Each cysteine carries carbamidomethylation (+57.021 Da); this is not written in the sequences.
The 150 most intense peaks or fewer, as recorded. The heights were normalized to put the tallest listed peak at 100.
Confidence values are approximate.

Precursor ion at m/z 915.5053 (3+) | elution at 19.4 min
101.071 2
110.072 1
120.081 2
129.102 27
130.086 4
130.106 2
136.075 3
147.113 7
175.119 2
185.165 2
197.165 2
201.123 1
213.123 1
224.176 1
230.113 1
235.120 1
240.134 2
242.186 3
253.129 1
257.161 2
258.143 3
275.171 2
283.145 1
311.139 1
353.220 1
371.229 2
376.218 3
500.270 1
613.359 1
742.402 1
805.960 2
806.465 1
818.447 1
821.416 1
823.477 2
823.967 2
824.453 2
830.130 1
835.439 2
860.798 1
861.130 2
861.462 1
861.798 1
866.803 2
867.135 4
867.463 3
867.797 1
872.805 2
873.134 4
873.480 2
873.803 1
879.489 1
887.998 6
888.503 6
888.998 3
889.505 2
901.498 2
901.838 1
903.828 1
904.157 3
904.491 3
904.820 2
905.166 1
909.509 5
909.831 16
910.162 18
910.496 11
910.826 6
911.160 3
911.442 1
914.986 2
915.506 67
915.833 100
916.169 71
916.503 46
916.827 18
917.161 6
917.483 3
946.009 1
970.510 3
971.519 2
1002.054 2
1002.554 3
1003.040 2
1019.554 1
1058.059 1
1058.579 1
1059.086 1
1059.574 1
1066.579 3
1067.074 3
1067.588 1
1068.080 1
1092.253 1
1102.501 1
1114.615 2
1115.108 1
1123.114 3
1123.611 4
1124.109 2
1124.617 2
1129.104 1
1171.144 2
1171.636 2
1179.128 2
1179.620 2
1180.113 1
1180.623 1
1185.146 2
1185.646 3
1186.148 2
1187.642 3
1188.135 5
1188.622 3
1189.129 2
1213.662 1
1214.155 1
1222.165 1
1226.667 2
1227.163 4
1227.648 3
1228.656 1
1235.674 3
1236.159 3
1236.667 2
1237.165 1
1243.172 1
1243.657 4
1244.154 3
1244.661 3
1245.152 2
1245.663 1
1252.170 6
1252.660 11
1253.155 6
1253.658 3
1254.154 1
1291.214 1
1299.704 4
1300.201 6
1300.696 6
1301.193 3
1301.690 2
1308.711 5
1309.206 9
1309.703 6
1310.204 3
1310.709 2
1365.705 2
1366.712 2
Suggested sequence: KLEELELDEQQRKRLEAFLTQK
Estimated confidence: 99%
PTMs: none | Monoisotopic mass: 2743.4868 Da | Mass error: +2.6 ppm | Share of listed intensity explained: 77% | Cleavages seen: 12 of 21 | Protein: Dual specificity mitogen-activated protein kinase kinase 1 (MAP2K1, Q02750) | Residues: 36-57
Marked peaks: 101.071 is imm. Q, 120.081 is imm. F, 129.102 is y1-H2O, 130.086 is y1-NH3, 130.106 is y1-H2O iso1, 147.113 is y1, 224.176 is b2-H2O, 230.113 is internal TQ, 242.186 is b2, 257.161 is y2-H2O, 258.143 is y2-NH3, 275.171 is y2, 353.220 is b3-H2O, 371.229 is b3, 376.218 is y3, 500.270 is b4, 613.359 is b5, 742.402 is b6, 818.447 is y7-H2O, 823.477 is y13++, 872.805 is y21+++, 873.134 is y21+++ iso1, 879.489 is y14-NH3++, 887.998 is y14++, 888.503 is y14++ iso1, 888.998 is y14++ iso2, 889.505 is y14++ iso3, 909.509 is precursor-H2O+++, 909.831 is precursor-NH3+++, 910.162 is precursor-NH3+++ iso1, 910.496 is precursor-NH3+++ iso2, 910.826 is precursor-NH3+++ iso3, 915.506 is precursor+++, 915.833 is precursor+++ iso1, 916.169 is precursor+++ iso2, 916.503 is precursor+++ iso3, 946.009 is b15-H2O++, 970.510 is b8, 971.519 is b8 iso1, 1002.054 is y16++, 1002.554 is y16++ iso1, 1019.554 is b16++, 1058.059 is y17-NH3++, 1066.579 is y17++, 1067.074 is y17++ iso1, 1114.615 is y18-NH3++, 1115.108 is y18-NH3++ iso1, 1123.114 is y18++, 1123.611 is y18++ iso1, 1124.109 is y18++ iso2, 1124.617 is y18++ iso3, 1179.128 is y19-NH3++, 1179.620 is y19-NH3++ iso1, 1180.113 is y19-NH3++ iso2, 1180.623 is y19-NH3++ iso3, 1185.146 is b19++, 1185.646 is b19++ iso1, 1186.148 is b19++ iso2, 1187.642 is y19++, 1188.135 is y19++ iso1, 1226.667 is b20-H2O++, 1227.163 is b20-H2O++ iso1, 1235.674 is b20++, 1243.172 is y20-H2O++, 1243.657 is y20-NH3++, 1244.154 is y20-NH3++ iso1, 1244.661 is y20-NH3++ iso2, 1252.170 is y20++, 1299.704 is b21++, 1300.201 is b21++ iso1, 1300.696 is b21++ iso2, 1301.193 is b21++ iso3, 1308.711 is y21++, 1309.206 is y21++ iso1, 1309.703 is y21++ iso2, 1310.204 is y21++ iso3

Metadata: The sample is from Homo sapiens. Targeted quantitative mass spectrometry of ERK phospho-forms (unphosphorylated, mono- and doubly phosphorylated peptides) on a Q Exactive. enzyme=trypsin. Fragmentation by HCD.